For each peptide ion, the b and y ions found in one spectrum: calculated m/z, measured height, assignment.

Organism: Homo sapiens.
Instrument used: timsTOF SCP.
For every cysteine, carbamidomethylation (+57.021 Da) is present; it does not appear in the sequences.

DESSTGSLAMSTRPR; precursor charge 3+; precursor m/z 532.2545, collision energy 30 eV
(245.08, 211) b2
(272.17, 281) y2
(332.11, 339) b3
(374.20, 276) y6++
(409.72, 557) y7++
(419.14, 166) b4
(466.26, 266) y8++
(509.78, 206) y9++
(529.32, 203) y4
(538.29, 490) y10++
(588.81, 266) y11++
(616.35, 163) y5
(632.33, 470) y12++
(675.84, 999) y13++
(747.39, 120) y6
(818.43, 138) y7
(931.51, 233) y8
(1018.55, 228) y9
(1075.57, 201) y10

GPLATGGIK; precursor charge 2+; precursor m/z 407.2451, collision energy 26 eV
(260.20, 156) y2
(268.17, 152) b3
(317.22, 152) y3
(339.20, 171) b4
(374.24, 329) y4
(475.29, 820) y5
(497.27, 250) b6
(546.32, 999) y6
(659.41, 709) y7
(667.38, 73) b8
(756.46, 43) y8

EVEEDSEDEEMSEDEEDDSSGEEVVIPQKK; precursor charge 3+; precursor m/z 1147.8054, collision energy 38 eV
(500.32, 960) y4
(613.40, 891) y5
(708.37, 735) y13++
(712.47, 705) y6
(765.89, 950) y14++
(818.31, 607) b7
(1060.48, 999) y19++
(1322.46, 225) b11

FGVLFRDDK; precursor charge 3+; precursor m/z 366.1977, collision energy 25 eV
(262.14, 831) y2
(377.17, 357) y3
(397.21, 999) y6++
(446.75, 773) y7++
(475.26, 576) y8++
(533.27, 387) y4
(680.34, 912) y5
(793.42, 773) y6